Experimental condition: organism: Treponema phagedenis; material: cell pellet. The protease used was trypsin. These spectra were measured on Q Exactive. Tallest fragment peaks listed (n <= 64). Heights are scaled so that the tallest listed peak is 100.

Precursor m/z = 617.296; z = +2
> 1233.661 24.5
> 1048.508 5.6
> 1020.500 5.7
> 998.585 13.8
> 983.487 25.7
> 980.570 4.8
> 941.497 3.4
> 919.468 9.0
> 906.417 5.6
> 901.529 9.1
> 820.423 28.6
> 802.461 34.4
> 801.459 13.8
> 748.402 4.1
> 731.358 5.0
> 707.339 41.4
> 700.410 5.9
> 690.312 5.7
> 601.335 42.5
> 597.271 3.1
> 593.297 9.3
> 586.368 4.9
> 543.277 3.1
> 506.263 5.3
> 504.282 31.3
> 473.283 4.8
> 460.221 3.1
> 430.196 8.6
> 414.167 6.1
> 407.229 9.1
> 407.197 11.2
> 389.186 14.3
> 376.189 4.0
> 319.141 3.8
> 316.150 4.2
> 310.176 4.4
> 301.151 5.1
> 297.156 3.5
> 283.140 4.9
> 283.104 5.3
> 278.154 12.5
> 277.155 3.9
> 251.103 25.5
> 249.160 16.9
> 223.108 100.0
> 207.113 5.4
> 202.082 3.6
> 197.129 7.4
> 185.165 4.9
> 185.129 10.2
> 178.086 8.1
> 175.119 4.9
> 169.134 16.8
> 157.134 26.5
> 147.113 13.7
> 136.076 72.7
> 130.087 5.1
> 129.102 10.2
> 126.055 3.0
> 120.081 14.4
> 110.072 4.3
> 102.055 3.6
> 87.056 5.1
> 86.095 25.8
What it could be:
1. SYYINSVEMK: confident, 99%
Modified residues: none
Molecular formula: C55H84N12O18S
Calculated mass: 1232.5747 Da
Backbone bonds with an ion: 8 of 9
Fragment annotation: y1 147.113, y2 278.154, y3 407.197, y4 506.263, y5 593.297, y6 707.339, y7 820.423, y8 983.487, b2 251.103, b3 414.167, y1-18 129.102, y1-17 130.087, y3-18 389.186, y6-17 690.312, a2 223.108, internal NS 202.082, internal YI-28 249.160, internal YI 277.155, internal NSV-18 283.140, internal NSV 301.151, internal SVE 316.150, internal NSVE 430.196, L/I immonium 86.095, N immonium 87.056, E immonium 102.055, Y immonium 136.076